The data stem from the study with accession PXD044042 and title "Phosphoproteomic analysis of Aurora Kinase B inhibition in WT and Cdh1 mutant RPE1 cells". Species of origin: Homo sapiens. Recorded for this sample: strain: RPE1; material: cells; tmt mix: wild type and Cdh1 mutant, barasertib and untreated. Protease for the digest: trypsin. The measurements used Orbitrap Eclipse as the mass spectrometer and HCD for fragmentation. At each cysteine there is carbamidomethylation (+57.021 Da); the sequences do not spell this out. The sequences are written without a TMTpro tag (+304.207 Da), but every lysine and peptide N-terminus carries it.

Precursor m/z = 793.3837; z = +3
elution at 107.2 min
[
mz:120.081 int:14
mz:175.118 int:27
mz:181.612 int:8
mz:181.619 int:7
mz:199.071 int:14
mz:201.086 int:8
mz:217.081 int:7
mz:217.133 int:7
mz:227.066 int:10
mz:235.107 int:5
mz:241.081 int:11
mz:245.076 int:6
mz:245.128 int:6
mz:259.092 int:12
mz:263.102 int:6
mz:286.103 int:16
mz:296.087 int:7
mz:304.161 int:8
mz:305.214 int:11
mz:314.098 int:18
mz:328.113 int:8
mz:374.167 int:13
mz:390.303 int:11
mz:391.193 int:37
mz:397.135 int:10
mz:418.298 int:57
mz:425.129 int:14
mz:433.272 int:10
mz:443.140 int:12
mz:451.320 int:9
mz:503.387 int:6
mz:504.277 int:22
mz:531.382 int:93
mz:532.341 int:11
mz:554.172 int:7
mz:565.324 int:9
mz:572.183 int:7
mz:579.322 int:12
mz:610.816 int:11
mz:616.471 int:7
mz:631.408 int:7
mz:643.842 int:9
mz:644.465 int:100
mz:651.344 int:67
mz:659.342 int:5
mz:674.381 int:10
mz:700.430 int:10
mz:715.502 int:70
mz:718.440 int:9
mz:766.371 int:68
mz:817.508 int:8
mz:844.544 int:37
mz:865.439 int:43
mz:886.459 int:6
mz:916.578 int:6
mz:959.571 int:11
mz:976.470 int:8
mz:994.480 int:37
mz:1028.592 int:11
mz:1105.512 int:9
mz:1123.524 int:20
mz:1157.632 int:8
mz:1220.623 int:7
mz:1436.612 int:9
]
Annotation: 175.118 y1 +R | 304.161 y2 +E | 391.193 y3 +S | 504.277 y4 +L | 651.344 y5 +F | 766.371 y6 +D | 865.439 y7 +V | 994.480 y8 +E | 1123.524 y9 +E | 418.298 b1 +L | 531.382 b2 +L | 644.465 b3 +L | 715.502 b4 +A | 844.544 b5 +E | 959.571 b6 +D | 374.167 y3-NH3 | 976.470 y8-H2O | 1105.512 y9-H2O | 1436.612 y12-H3PO4 | 1028.592 b7-H3PO4 | 1157.632 b8-H3PO4 | 390.303 a1 | 503.387 a2 | 616.471 a3 | 199.071 int SE-H2O | 201.086 int AE | 217.081 int SE | 227.066 int ED-H2O | 235.107 int DF-CO | 241.081 int EE-H2O | 245.076 int ED | 259.092 int EE | 263.102 int DF | 120.081 imm(F) | 305.214 cleaved tag
Leading candidate: LLLAEDS[+79.9663]EEEVDFLSER - firm
Modifications: phosphorylation on S7 | Chemical formula: C94[13C]7H162N21[15N]2O40P | Calculated monoisotopic mass: 2377.1263 Da | Error: +1.3 ppm | Matched intensity: 77% | Backbone bonds with an ion: 15 of 16 | Species: Homo sapiens | Precursor neutral mass: 2377.129 Da | Stretches of unproven order: S7-E8